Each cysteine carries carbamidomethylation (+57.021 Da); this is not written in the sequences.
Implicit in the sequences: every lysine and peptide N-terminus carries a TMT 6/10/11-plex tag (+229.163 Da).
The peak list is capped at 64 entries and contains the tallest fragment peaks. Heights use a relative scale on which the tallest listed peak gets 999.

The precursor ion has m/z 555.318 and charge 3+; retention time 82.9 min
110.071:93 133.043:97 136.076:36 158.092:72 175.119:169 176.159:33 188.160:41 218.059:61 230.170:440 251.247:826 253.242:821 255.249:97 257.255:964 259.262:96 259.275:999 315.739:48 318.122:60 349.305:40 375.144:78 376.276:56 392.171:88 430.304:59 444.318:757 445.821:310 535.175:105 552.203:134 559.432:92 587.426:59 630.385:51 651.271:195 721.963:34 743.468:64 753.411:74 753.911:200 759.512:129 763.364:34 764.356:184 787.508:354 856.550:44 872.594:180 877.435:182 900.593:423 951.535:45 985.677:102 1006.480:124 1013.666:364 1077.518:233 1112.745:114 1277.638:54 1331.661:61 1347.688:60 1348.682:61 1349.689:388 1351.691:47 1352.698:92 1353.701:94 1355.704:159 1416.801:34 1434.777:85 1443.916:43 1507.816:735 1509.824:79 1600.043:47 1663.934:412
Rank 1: KAEIGIAMGSGTA (strong, 90%); alternatively KAEIIGAMGSGTA (very weak, 5%)
The peaks leave doubt about the order of one residue pair.
Mods: only the fixed ones
Elemental formula: C66[13C]8H128N16[15N]2O22S
Theoretical neutral mass: 1662.9380 Da
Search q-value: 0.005
From protein: Calcium-transporting ATPase (MGAL_10B034809, A0A8B6G4E0)
Organism: Mytilus galloprovincialis
Measured neutral mass: 1662.932 Da
Peptide ends: one end was not made by the enzyme
Stretches of unproven order: G5-M8, G9-S10, G11-A13
Ions assigned for the first candidate:
110.071 93 none
133.043 97 none
136.076 36 none
158.092 72 none
175.119 169 none
176.159 33 none
188.160 41 none
218.059 61 none
230.170 440 tag ion
251.247 826 none
253.242 821 none
255.249 97 none
257.255 964 none
259.262 96 none
259.275 999 none
315.739 48 none
318.122 60 none
349.305 40 none
375.144 78 none
376.276 56 none
392.171 88 y5
430.304 59 none
444.318 757 none
445.821 310 none
535.175 105 none
552.203 134 none
559.432 92 a1
587.426 59 b1
630.385 51 none
651.271 195 none
721.963 34 none
743.468 64 none
753.411 74 none
753.911 200 none
759.512 129 a3
763.364 34 none
764.356 184 y9
787.508 354 b3
856.550 44 none
872.594 180 a4
877.435 182 y10
900.593 423 b4
951.535 45 none
985.677 102 none
1006.480 124 y11
1013.666 364 none
1077.518 233 y12
1112.745 114 none
1277.638 54 none
1331.661 61 none
1347.688 60 none
1348.682 61 none
1349.689 388 none
1351.691 47 none
1352.698 92 none
1353.701 94 none
1355.704 159 none
1416.801 34 b10
1434.777 85 none
1443.916 43 none
1507.816 735 none
1509.824 79 none
1600.043 47 none
1663.934 412 p

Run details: The sample analysed here came from Mytilus galloprovincialis. Sample conditions: run type: fraction series; material: gills; mixed conditions: control, solvent control (acetone) and TDCPP 10 µg/L at 7 and 28 days; extract: high pH reversed-phase peptide fraction; fraction: fraction 7. The enzyme used for digestion was trypsin. These spectra were measured on LTQ Orbitrap Elite.